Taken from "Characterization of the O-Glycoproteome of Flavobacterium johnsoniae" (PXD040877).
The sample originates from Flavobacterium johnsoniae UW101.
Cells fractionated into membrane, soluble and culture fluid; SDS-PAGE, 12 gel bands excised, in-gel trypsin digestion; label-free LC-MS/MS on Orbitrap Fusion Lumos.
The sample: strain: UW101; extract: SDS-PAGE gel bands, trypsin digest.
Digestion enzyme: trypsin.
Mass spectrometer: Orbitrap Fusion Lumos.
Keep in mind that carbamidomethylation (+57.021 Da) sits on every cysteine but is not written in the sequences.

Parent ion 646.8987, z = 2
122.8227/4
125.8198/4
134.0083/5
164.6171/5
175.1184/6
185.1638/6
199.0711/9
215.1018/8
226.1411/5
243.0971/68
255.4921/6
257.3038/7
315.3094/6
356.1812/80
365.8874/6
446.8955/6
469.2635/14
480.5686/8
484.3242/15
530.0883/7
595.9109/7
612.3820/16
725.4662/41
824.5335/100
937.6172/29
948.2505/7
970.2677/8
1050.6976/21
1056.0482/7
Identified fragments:
* 175.1184 = y1 +R
* 484.3242 = y4 +PLV
* 612.3820 = y5 +Q
* 725.4662 = y6 +I
* 824.5335 = y7 +V
* 937.6172 = y8 +I
* 1050.6976 = y9 +L
* 243.0971 = b2 +[+26.0157]-TD
* 356.1812 = b3 +L
* 469.2635 = b4 +I
* 215.1018 = a2
Sequences that fit: {"[+26.0157]-TDLIVIQPLVR": 0.85}
Backbone bonds with an ion: 7 of 10
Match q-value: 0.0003